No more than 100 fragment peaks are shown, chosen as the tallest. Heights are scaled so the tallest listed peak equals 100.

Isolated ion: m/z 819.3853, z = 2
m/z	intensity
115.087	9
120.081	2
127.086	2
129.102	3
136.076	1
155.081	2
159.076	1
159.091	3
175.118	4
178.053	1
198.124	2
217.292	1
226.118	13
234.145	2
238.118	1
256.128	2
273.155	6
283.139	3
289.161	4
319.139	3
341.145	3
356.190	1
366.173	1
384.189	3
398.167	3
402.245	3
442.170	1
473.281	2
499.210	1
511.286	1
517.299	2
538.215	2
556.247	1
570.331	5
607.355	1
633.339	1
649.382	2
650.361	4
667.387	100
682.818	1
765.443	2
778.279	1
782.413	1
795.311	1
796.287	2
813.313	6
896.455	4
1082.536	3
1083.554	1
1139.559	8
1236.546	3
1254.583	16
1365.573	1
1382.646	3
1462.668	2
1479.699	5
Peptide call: TGPQN[Deamidated]GWNDPPALNR
Confidence in the match: confident, 99%
Other possibilities: none found
Modified residues: deamidation on N5
Formula: C70H104N22O24
Precursor error: -2.0 ppm
Backbone bonds with an ion: 13 of 14
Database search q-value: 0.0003
Species: Rattus norvegicus
Precursor neutral mass: 1636.756 Da
Residues the ladder does not order: T1-G2
Labelled peaks: 127.09: internal GP-CO | 155.08: internal GP | 159.08: b2 | 159.09: imm W | 175.12: y1 | 198.12: internal PQ-CO | 226.12: internal PQ | 238.12: b3-H2O | 256.13: b3 | 283.14: internal GPQ | 289.16: y2 | 341.15: internal PQN[Deamidated] | 356.19: a4 | 366.17: b4-H2O | 384.19: b4 | 398.17: internal GPQN[Deamidated] | 402.25: y3 | 473.28: y4 | 499.21: b5 | 570.33: y5 | 650.36: y6-NH3 | 667.39: y6 | 682.82: y12-H2O++ | 782.41: y7 | 896.46: y8 | 1082.54: y9 | 1139.56: y10 | 1254.58: y11 | 1382.65: y12 | 1462.67: y13-NH3 | 1479.70: y13

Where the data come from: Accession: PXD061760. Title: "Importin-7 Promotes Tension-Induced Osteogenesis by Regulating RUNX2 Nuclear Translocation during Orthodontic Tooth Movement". Organism of origin: Rattus norvegicus. The study asks how the nuclear transport receptor importin-7 (IPO7) promotes tension-induced osteogenesis during orthodontic tooth movement. Rat bone marrow mesenchymal stem cells (BMSCs) under cyclic tensile strain were lysed, IPO7 was immunoprecipitated with an IgG control, and the co-precipitated proteins were identified by LC-MS/MS. The sample: material: bone marrow mesenchymal stem cells (lysate); pull-down: anti-IPO7 antibody; extract: immunoprecipitate. enzyme=trypsin. Acquisition was done on Q Exactive. The software merged each recognised isotope cluster into one peak at charge 1.